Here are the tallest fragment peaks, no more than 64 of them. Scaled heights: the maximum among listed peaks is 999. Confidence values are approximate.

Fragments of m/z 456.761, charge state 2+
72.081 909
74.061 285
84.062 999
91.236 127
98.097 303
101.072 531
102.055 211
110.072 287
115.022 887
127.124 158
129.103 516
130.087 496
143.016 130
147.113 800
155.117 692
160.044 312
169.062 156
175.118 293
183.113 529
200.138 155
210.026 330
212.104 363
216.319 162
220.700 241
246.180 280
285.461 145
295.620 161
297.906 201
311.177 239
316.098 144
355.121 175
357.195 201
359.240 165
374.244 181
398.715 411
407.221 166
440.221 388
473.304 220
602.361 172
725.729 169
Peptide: (+26.02)-VGQEVQVK (prob. 0.90)
Modified residues: an acetaldehyde adduct on the N-terminus | Calculated monoisotopic mass: 911.5076 Da | Matched intensity: 50% | Bond coverage: 6 of 7 | Protein match: Small ribosomal subunit protein bS1 (rpsA, Q8CWR9) | Protein positions: 325-332 | Residues whose order the peaks leave open: V1-G2
Fragment matches:
72.081 909 imm(V)
74.061 285 ?
84.062 999 ?
91.236 127 ?
98.097 303 a1
101.072 531 imm(Q)
102.055 211 imm(E)
110.072 287 ?
115.022 887 ?
127.124 158 ?
129.103 516 y1-H2O
130.087 496 y1-NH3
143.016 130 ?
147.113 800 y1
155.117 692 a2
160.044 312 ?
169.062 156 ?
175.118 293 ?
183.113 529 b2
200.138 155 ?
210.026 330 ?
212.104 363 ?
216.319 162 ?
220.700 241 ?
246.180 280 y2
285.461 145 ?
295.620 161 ?
297.906 201 ?
311.177 239 b3
316.098 144 ?
355.121 175 ?
357.195 201 y6-NH3 2+
359.240 165 ?
374.244 181 y3
398.715 411 ?
407.221 166 ?
440.221 388 b4
473.304 220 y4
602.361 172 y5
725.729 169 ?

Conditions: In terms of species, the sample is from Streptococcus pneumoniae TIGR4. Conditions of this sample: strain: TIGR4; material: purified 70S ribosome; extract: in-gel trypsin digest, three gel slices. Proteins were digested with trypsin. Tandem mass spectra were obtained on Q Exactive HF.